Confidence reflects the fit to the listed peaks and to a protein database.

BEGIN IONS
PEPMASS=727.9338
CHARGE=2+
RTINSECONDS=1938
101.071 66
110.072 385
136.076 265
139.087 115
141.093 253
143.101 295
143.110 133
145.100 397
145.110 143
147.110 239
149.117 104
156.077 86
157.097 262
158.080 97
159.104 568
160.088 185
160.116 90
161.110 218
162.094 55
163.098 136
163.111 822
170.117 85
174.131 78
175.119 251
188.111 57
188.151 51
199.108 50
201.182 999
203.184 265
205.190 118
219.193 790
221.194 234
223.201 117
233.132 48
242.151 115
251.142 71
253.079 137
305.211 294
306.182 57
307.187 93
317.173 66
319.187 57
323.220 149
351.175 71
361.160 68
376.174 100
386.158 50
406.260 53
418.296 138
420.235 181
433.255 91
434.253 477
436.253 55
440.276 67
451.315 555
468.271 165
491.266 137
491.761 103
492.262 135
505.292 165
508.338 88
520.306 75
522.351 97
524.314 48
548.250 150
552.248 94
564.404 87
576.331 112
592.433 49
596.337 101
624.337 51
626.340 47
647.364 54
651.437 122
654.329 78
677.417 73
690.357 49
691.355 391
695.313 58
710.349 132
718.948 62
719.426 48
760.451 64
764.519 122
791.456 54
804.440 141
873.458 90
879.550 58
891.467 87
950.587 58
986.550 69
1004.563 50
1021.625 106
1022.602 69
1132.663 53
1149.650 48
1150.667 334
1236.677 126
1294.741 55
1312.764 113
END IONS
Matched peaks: whole tag = 305.211; a1 = 406.260; b1 = 434.253; y5^2+ = 440.276; y1 = 451.315; b2 = 505.292; y2 = 564.404; b3 = 576.331; y3 = 651.437; b4 = 691.355; p-17^2+ = 719.426; y4 = 764.519; b5 = 804.440; b6-18 = 873.458; y5 = 879.550; b6 = 891.467; y6 = 950.587; b7-18 = 986.550; b7 = 1004.563; y7 = 1021.625
Candidates, best first: {"[iTRAQ8plex]-EAADISLK[iTRAQ8plex]": 0.99}
Formula: C50[13C]14H111N15[15N]2O20
Backbone bonds with an ion: 7 of 7
Protein match: Dynein heavy chain, cytoplasmic (C7M84_025389, A0A3R7PSP3)
Stretches of unproven order: none

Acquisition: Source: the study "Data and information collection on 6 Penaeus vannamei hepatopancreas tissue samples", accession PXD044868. The sample was obtained from Penaeus vannamei. Sample details: material: hepatopancreas; treatment: white spot syndrome virus infection; time: 12 h post infection. enzyme=trypsin. Acquisition instrument: Q Exactive HF.